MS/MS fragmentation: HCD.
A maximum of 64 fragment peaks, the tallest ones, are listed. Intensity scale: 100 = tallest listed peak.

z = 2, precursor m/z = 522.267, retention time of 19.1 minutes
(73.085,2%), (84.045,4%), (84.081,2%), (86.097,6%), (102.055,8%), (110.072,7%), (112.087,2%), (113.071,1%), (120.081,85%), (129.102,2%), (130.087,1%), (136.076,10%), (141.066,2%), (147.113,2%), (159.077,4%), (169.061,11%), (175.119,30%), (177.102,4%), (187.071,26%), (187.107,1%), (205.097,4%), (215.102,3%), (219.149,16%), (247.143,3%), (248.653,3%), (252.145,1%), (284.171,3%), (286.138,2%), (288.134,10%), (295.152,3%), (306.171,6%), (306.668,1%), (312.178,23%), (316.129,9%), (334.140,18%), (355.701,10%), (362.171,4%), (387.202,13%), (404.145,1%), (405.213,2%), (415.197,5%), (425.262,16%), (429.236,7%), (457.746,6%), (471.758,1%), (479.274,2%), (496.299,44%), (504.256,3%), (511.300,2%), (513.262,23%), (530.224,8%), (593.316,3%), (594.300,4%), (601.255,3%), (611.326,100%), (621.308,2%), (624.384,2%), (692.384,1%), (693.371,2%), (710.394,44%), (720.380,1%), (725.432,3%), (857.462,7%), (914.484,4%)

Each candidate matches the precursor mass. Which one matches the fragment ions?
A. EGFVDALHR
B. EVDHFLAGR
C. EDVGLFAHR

A, peptide EGFVDALHR.

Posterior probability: 99%
Matched peaks: {"Imm-E-H2O": 84.045, "Imm-L/I": 86.097, "a1": 102.055, "Imm-H": 110.072, "Imm-R-NH3": 112.087, "Imm-F": 120.081, "a2": 159.077, "b2-H2O": 169.061, "y1": 175.119, "int GF-CO": 177.102, "b2": 187.071, "int VD-CO": 187.107, "int GF": 205.097, "int VD": 215.102, "int FV-CO": 219.149, "int FV": 247.143, "y4++": 248.653, "int VDA": 286.138, "y2-NH3": 295.152, "y2": 312.178, "b3-H2O": 316.129, "b3": 334.140, "y6++": 355.701, "int FVD": 362.171, "b4-H2O": 415.197, "y3": 425.262, "y7++": 429.236, "y8++": 457.746, "y4-NH3": 479.274, "y4": 496.299, "parent-H2O++": 513.262, "b5-H2O": 530.224, "y5-H2O": 593.316, "y5-NH3": 594.300, "y5": 611.326, "y6-H2O": 692.384, "y6-NH3": 693.371, "y6": 710.394, "y7": 857.462, "y8": 914.484}